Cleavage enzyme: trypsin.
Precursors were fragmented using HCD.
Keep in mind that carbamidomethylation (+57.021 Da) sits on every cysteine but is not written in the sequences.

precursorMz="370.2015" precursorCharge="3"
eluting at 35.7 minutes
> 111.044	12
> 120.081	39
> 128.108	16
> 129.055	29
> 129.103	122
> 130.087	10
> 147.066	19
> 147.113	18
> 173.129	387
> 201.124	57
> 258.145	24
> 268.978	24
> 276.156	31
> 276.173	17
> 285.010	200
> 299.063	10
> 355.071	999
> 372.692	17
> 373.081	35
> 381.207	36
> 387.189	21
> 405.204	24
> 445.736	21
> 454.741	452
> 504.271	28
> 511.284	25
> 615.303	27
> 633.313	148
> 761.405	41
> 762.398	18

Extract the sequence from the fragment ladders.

The precursor sits at m/z 370.2015 with charge 3+, so the neutral mass is 1107.583 Da.

Reading from the C-terminal end, the y series starts at water plus a proton (19.018):
y1 147.113: +128.095 = K
y2 276.156: +129.043 = E
y3 405.204: +129.048 = E
y4 504.271: +99.067 = V
y5 633.313: +129.042 = E
y6 761.405: +128.092 = K
Last y -> MH+ (whole peptide): 347.18 = an unread stretch

Combined: {347.18}KEVEEK. These steps give only the mass of each gap.

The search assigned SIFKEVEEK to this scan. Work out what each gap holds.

SIF weighs 347.185, for the gap of 347.18.
The peptide's calculated mass is 1107.581 Da.

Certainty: almost certain
Peak labels:
y1 147.113
y2 276.156
y3 405.204
y4 504.271
y5 633.313
y6 761.405
y6++ 381.207
y7++ 454.741
y8++ 511.284
b2 201.124
y1-H2O 129.103
y1-NH3 130.087
y2-H2O 258.145
y3-H2O 387.189
y5-H2O 615.303
y6-NH3++ 372.692
y7-H2O++ 445.736
a2 173.129
internal FK 276.173
F immonium 120.081